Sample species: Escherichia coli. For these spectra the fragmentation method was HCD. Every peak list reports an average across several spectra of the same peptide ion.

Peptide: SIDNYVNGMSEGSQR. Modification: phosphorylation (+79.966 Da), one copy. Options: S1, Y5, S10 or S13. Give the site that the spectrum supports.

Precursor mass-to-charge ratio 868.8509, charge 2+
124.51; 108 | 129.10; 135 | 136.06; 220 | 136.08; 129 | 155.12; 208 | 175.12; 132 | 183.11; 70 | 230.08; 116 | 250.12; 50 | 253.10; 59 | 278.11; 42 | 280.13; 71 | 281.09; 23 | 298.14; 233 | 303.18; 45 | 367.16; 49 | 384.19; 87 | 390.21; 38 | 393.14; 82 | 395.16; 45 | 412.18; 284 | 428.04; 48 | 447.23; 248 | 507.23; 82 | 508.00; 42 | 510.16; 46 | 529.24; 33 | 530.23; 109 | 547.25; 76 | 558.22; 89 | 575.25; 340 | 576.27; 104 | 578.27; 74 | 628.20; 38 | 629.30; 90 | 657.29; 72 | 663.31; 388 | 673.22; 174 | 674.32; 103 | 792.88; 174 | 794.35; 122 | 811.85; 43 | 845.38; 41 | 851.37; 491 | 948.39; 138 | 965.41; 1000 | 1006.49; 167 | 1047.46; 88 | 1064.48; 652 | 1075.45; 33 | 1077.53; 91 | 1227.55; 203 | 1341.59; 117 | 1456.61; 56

The assignment to S1 agrees with y11 at 1227.55, y12 at 1341.59 and y13 at 1456.61, while the assignment to Y5 does not. What is seen for y8 at 851.37, y9 at 965.41 and y10 at 1064.48 fits S1 and does not fit S10. The ion evidence from y8 at 851.37, y9 at 965.41 and y10 at 1064.48 matches a modified S1 and not a modification on S13. The modification lies on S1, hence S(ph)IDNYVNGMSEGSQR.

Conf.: 0.99
Fragment assignments: [(136.08, "Imm-Y"), (175.12, "y1"), (183.11, "b2-H3PO4"), (230.08, "int(DN)"), (250.12, "int(NY-CO)"), (253.10, "a2"), (278.11, "int(NY)"), (281.09, "b2"), (298.14, "b3-H3PO4"), (303.18, "y2"), (390.21, "y3"), (393.14, "int(DNY)"), (412.18, "b4-H3PO4"), (447.23, "y4"), (510.16, "b4"), (575.25, "b5-H3PO4"), (576.27, "y5"), (663.31, "y6"), (673.22, "b5"), (674.32, "b6-H3PO4"), (794.35, "y7"), (845.38, "b8-H3PO4"), (851.37, "y8"), (948.39, "y9-NH3"), (965.41, "y9"), (1047.46, "y10-NH3"), (1064.48, "y10"), (1227.55, "y11"), (1341.59, "y12"), (1456.61, "y13")]